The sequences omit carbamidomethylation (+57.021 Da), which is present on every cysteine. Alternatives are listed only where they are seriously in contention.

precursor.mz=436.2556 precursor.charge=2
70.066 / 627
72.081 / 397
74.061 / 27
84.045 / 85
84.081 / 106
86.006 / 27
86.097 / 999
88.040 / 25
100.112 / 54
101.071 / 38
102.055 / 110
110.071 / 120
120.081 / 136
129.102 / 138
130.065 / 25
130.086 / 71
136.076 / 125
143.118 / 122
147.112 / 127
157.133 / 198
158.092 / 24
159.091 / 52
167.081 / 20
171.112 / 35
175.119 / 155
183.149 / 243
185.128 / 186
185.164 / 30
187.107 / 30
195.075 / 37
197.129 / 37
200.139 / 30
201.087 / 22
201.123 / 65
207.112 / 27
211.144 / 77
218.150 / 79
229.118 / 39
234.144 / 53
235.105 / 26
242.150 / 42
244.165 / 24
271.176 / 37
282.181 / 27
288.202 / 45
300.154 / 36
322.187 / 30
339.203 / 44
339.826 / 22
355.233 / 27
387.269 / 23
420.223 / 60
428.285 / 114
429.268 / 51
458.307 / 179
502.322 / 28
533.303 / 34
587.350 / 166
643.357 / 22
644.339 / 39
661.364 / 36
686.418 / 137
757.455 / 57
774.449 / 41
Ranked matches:
1. PLQLWSK, probability 0.90
Modifications: none
Precursor error: +0.4 ppm
Bonds covered: 6 of 6
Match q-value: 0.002
Source protein: SH3 and multiple ankyrin repeat domains protein 3 (Shank3, Q4ACU6)
Protein positions: 1663-1669
Taxon: Mus musculus
Neutral mass: 870.497 Da
Marked peaks:
* 86.097 = imm L/I
* 70.066 = imm P
* 183.149 = a2
* 129.102 = y1-18
* 147.112 = y1
* 84.081 = imm K-17
* 84.045 = imm Q-17
* 211.144 = b2
* 130.086 = y1-17
* 420.223 = y3
* 234.144 = y2
* 159.091 = imm W
* 339.203 = b3
* 242.150 = int. LQ
* 774.449 = y6
* 644.339 = y5-17
* 101.071 = imm Q
* 661.364 = y5
* 533.303 = y4
* 355.233 = int. LQL
* 643.357 = y5-18

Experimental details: The sample was prepared from Mus musculus. Sample conditions: genotype: wild type. enzyme=trypsin. The measurements used Q Exactive Plus as the mass spectrometer and HCD for fragmentation.